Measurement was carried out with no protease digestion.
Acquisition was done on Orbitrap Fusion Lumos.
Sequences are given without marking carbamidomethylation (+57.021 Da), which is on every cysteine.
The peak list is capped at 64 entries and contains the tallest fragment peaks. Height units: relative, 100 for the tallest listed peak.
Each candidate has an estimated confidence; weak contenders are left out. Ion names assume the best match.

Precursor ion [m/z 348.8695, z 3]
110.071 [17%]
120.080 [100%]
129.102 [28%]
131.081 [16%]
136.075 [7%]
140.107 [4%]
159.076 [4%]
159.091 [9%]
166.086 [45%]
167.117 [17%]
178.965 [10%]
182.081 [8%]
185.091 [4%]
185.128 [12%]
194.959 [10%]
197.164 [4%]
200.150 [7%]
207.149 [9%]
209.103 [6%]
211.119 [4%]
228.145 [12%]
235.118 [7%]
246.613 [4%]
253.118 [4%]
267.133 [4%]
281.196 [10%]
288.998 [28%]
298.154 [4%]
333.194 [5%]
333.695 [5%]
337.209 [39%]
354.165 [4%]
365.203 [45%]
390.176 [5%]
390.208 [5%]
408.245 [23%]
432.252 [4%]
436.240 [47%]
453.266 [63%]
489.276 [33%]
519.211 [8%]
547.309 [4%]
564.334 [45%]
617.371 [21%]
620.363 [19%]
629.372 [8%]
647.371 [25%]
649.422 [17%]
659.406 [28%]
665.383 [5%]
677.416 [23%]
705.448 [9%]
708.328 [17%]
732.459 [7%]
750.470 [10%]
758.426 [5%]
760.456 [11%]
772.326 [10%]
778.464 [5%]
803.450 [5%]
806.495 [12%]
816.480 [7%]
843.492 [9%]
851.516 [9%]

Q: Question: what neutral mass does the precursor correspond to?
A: Neutral mass: 1043.587 Da; formula: (m/z − 1.00728) × 3.

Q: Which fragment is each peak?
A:
110.071,immonium H
120.080,immonium F
166.086,y1
200.150,a2
209.103,AH internal
211.119,b2-NH3
228.145,b2
267.133,y2
337.209,a3
365.203,b3
408.245,a4
436.240,b4
547.309,b5-NH3
564.334,b5
649.422,a6
659.406,b6-H2O
677.416,b6
750.470,a7
760.456,b7-H2O
778.464,b7

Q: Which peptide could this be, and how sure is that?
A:
* RAHAKLTTF [99%]

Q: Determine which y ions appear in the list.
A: y1 and y2.

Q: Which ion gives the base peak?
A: The peak at m/z 120.080 is assigned to immonium F, which represents the immonium ion of phenylalanine.

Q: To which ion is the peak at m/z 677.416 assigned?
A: m/z 677.416 is b6: the first 6 residues (RAHAKL), charge 1+.

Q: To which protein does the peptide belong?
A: Kinetochore-associated protein 1 (KNTC1, P50748, Homo sapiens), residues 517 to 525.